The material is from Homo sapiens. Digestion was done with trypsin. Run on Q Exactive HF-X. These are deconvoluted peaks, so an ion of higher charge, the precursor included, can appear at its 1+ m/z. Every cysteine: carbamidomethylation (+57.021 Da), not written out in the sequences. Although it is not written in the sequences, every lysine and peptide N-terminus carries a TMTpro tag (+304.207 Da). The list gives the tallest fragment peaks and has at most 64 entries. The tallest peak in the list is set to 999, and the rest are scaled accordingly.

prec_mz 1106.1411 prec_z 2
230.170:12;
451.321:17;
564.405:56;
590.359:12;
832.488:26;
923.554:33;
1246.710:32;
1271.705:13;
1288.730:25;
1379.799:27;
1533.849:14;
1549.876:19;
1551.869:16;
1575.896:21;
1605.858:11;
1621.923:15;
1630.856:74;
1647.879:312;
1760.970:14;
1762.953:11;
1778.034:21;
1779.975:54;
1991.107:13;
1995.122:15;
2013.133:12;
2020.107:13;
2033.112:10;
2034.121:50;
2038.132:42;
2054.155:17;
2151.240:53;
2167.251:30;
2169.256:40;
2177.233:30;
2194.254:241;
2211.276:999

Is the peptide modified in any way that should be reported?
Modifications to report: none.

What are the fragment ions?
451.321 = y1, 564.405 = y2, 590.359 = b2, 832.488 = b4, 923.554 = y5, 1271.705 = b8-NH3, 1288.730 = b8, 1379.799 = y9, 1621.923 = y11, 1630.856 = b11-NH3, 1647.879 = b11, 1760.970 = b12, 1778.034 = y12, 2211.276 = precursor

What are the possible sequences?
ERLEAQTRPFDLK, 99%

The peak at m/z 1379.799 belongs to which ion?
m/z 1379.799 is y9: the last 9 residues (AQTRPFDLK), charge 1+.

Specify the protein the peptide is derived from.
Myosin-7 (MYH7, P12883), residues 22 to 34.

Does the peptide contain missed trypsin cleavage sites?
1, C-terminal to R2.